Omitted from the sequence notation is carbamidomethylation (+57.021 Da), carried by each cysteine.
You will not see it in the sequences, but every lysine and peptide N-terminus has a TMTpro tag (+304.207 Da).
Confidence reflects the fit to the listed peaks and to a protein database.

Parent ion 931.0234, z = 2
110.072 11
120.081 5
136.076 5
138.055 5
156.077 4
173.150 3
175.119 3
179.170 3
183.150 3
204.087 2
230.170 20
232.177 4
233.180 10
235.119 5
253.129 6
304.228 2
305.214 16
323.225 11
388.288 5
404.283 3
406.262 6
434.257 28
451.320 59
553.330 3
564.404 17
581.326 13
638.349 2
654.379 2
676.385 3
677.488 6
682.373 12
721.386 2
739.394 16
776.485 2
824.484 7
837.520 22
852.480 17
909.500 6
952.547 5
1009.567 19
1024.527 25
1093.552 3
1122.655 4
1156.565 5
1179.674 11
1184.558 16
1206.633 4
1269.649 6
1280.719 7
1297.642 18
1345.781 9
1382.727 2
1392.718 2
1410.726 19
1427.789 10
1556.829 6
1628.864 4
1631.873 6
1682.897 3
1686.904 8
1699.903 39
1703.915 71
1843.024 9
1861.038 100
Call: EFTGLGDCLIK, probability 0.99
Calculated mass: 1860.0312 Da
Matched intensity: 64%
Cleavages seen: 10 of 10
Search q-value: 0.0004
Protein match: ADP/ATP translocase (LOC103056684, A0A9F2WJ68)
Location: 153-163
Measured neutral mass: 1860.032 Da
Assignments:
ion	m/z
y1	451.32
y2	564.40
y3	677.49
y4	837.52
y5	952.55
y6	1009.57
y7	1122.66
y8	1179.67
y9	1280.72
y10	1427.79
b1	434.26
b2	581.33
b3	682.37
b4	739.39
b5	852.48
b6	909.50
b7	1024.53
b8	1184.56
b9	1297.64
b10	1410.73
b4-18	721.39
b10-18	1392.72
a1	406.26
a2	553.33
a3	654.38
a5	824.48
a8	1156.57
a9	1269.65
a10	1382.73
parent	1861.04
imm F	120.08
tag ion	305.21

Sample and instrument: The sample was sourced from Python bivittatus. Conditions of this sample: material: heart ventricle tissue; mixed: pooled feeding timepoints (TMT multiplex). The proteins underwent trypsin digestion. Instrument used: Q Exactive HF-X. The software merged each recognised isotope cluster into one peak at charge 1.